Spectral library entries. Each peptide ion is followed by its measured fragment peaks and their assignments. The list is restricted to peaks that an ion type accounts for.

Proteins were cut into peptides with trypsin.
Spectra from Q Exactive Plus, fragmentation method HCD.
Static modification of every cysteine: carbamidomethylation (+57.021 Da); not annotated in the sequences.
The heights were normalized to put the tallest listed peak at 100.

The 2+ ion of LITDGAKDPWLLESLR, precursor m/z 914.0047
159.09 9 imm(W)
175.12 36 y1
199.18 46 a2
227.18 23 b2
274.10 17 int TDG
345.14 10 int TDGA
372.19 16 int DGAK
375.24 17 y3
504.28 8 y4
617.36 13 y5
814.43 7 b8
1013.58 100 y8
1128.60 19 y9
1256.70 7 y10
Posterior probability: 0.99